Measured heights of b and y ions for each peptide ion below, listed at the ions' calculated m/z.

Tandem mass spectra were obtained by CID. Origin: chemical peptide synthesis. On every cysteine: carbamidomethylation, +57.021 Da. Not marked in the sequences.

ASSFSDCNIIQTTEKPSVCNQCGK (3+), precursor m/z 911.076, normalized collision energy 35
393.177 : 1 b4
480.209 : 1 b5
525.229 : 6 y9++
589.276 : 8 y10++
595.236 : 1 b6
606.266 : 2 y5
653.798 : 2 y11++
704.321 : 10 y12++
755.266 : 21 b7
766.297 : 6 y6
818.875 : 24 y14++
865.365 : 2 y7
869.309 : 3 b8
875.417 : 47 y15++
890.415 : 3 b16++
931.959 : 9 y16++
952.398 : 2 y8
982.393 : 5 b9
983.465 : 3 b18++
988.980 : 17 y17++
1049.450 : 17 y9
1068.995 : 31 y18++
1095.478 : 4 b10
1120.502 : 1 b20++
1126.509 : 41 y19++
1170.025 : 100 y20++
1177.545 : 1 y10
1223.536 : 3 b11
1243.559 : 17 y21++
1287.075 : 11 y22++
1306.588 : 1 y11
1324.584 : 1 b12
1554.674 : 2 b14

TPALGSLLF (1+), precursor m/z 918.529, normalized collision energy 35
383.229 : 5 b4
440.250 : 5 b5
527.282 : 7 b6
640.366 : 43 b7
649.392 : 17 y6
720.429 : 6 y7
753.451 : 100 b8
817.482 : 2 y8

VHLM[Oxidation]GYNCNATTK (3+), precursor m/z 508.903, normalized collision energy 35
237.135 : 2 b2
248.160 : 3 y2
277.641 : 1 b5++
347.663 : 5 y6++
349.208 : 8 y3
350.219 : 3 b3
359.173 : 15 b6++
404.685 : 15 y7++
416.195 : 20 b7++
420.245 : 6 y4
486.216 : 2 y8++
497.254 : 100 b4
534.288 : 14 y5
553.231 : 5 b9++
554.276 : 9 b5
588.750 : 9 b10++
639.274 : 3 b11++
644.787 : 4 y11++
689.798 : 7 b12++
694.319 : 18 y6
717.339 : 9 b6
808.362 : 16 y7
831.382 : 3 b7

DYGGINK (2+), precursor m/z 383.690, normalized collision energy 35
147.113 : 4 y1
216.134 : 3 y4++
261.156 : 20 y2
279.098 : 26 b2
326.177 : 8 y6++
336.119 : 12 b3
374.240 : 83 y3
393.140 : 3 b4
431.261 : 19 y4
488.283 : 100 y5
506.225 : 41 b5
620.267 : 4 b6

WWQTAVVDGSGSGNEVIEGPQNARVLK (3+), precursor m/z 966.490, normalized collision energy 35
359.265 : 1 y3
373.166 : 8 b2
491.793 : 6 y9++
501.224 : 5 b3
515.366 : 1 y4
556.315 : 5 y10++
586.404 : 3 y5
602.272 : 3 b4
612.857 : 4 y11++
662.391 : 3 y12++
673.309 : 9 b5
700.446 : 3 y6
726.912 : 2 y13++
772.378 : 9 b6
783.934 : 3 y14++
812.444 : 8 y15++
828.505 : 2 y7
855.960 : 9 y16++
871.446 : 9 b7
884.471 : 25 y17++
925.558 : 4 y8
927.987 : 13 y18++
956.498 : 40 y19++
982.579 : 6 y9
986.473 : 4 b8
1014.011 : 68 y20++
1043.495 : 2 b9
1063.545 : 100 y21++
1111.622 : 2 y10
1113.080 : 94 y22++
1130.526 : 4 b10
1148.598 : 30 y23++
1187.548 : 2 b11
1199.122 : 51 y24++
1224.706 : 2 y11
1263.151 : 49 y25++
1270.102 : 2 b24++
1274.580 : 2 b12
1319.636 : 4 b25++
1356.191 : 1 y26++
1376.178 : 2 b26++

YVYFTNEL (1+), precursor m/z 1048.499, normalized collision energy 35
375.187 : 3 y3
426.202 : 9 b3
476.235 : 7 y4
573.271 : 7 b4
623.304 : 25 y5
674.318 : 13 b5
786.367 : 45 y6
788.361 : 13 b6
917.404 : 100 b7

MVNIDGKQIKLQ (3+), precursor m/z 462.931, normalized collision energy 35
147.076 : 7 y1
231.116 : 11 b2
260.160 : 3 y2
345.159 : 3 b3
379.697 : 1 b7++
388.255 : 8 y3
407.761 : 25 y7++
443.726 : 14 b8++
501.340 : 4 y4
521.816 : 7 y9++
564.316 : 15 b10++
573.270 : 11 b5
578.838 : 100 y10++
620.858 : 49 b11++
628.372 : 71 y11++
629.398 : 16 y5
630.292 : 3 b6
758.387 : 1 b7

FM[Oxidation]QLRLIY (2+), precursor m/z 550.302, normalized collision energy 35
182.081 : 9 y1
295.165 : 11 y2
346.681 : 4 b5++
403.223 : 44 b6++
408.249 : 1 y3
423.170 : 4 b3
459.765 : 100 b7++
476.768 : 1 y7++
536.254 : 4 b4
564.350 : 5 y4
677.434 : 4 y5
692.355 : 11 b5
805.493 : 48 y6
918.523 : 25 b7

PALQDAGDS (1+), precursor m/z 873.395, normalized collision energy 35
282.181 : 2 b3
410.240 : 17 b4
525.267 : 29 b5
592.221 : 6 y6
596.304 : 12 b6
653.325 : 7 b7
705.305 : 14 y7
768.352 : 100 b8

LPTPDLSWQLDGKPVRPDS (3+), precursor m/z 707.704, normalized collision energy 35
312.192 : 4 b3
335.680 : 1 y6++
428.238 : 5 y8++
474.231 : 1 y4
524.271 : 2 b5
542.293 : 2 y10++
606.323 : 2 y11++
637.356 : 17 b6
670.352 : 48 y6
699.362 : 2 y12++
742.878 : 9 y13++
799.420 : 18 y14++
855.468 : 5 y8
856.934 : 6 y15++
902.491 : 1 b16++
905.460 : 100 y16++
910.467 : 1 b8
955.984 : 38 y17++
970.495 : 3 y9
1004.510 : 7 y18++
1038.526 : 3 b9
1083.579 : 1 y10
1151.609 : 1 b10
1266.636 : 3 b11

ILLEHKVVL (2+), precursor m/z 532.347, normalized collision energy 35
227.175 : 15 b2
231.170 : 8 y2
298.200 : 2 y5++
303.684 : 1 b5++
330.239 : 7 y3
340.259 : 4 b3
417.266 : 10 b7++
419.263 : 30 y7++
458.334 : 12 y4
466.800 : 100 b8++
469.302 : 4 b4
475.805 : 23 y8++
595.393 : 11 y5
606.361 : 4 b5
724.435 : 10 y6
734.456 : 4 b6
833.524 : 16 b7
837.519 : 21 y7
932.593 : 7 b8
950.603 : 1 y8

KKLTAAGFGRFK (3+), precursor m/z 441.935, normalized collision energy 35
129.102 : 8 b2++
254.156 : 4 y4++
257.197 : 2 b2
294.181 : 4 y2
307.205 : 4 b6++
327.690 : 20 y5++
335.716 : 4 b7++
356.200 : 40 y6++
370.281 : 8 b3
391.719 : 15 y7++
409.250 : 6 b8++
427.238 : 13 y8++
437.761 : 1 b9++
450.282 : 1 y3
471.329 : 1 b4
477.761 : 11 y9++
507.304 : 32 y4
515.811 : 2 b10++
534.303 : 65 y10++
542.366 : 7 b5
589.346 : 33 b11++
598.351 : 100 y11++
613.403 : 7 b6
654.372 : 16 y5
670.425 : 5 b7
711.394 : 25 y6
782.431 : 5 y7
853.468 : 2 y8
954.516 : 2 y9

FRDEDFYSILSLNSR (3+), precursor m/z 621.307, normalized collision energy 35
245.143 : 1 y4++
262.151 : 5 y2
345.201 : 5 y6++
376.194 : 36 y3
401.743 : 3 y7++
445.259 : 3 y8++
487.206 : 7 b7++
489.278 : 43 y4
526.790 : 3 y9++
530.722 : 13 b8++
548.246 : 2 b4
576.310 : 100 y5
587.264 : 47 b9++
600.325 : 4 y10++
643.806 : 72 b10++
663.273 : 3 b5
687.322 : 47 b11++
689.394 : 71 y6
743.864 : 27 b12++
800.886 : 17 b13++
802.478 : 6 y7
810.342 : 7 b6
844.402 : 8 b14++
889.510 : 6 y8
973.405 : 7 b7
1060.437 : 10 b8
1173.521 : 14 b9

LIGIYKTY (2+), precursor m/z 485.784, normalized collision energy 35
182.081 : 3 y1
227.175 : 28 b2
283.129 : 3 y2
284.197 : 5 b3
397.281 : 10 b4
411.224 : 2 y3
429.242 : 2 y7++
560.344 : 2 b5
574.287 : 25 y4
687.371 : 3 y5
688.439 : 4 b6
744.393 : 100 y6
789.487 : 5 b7
857.477 : 2 y7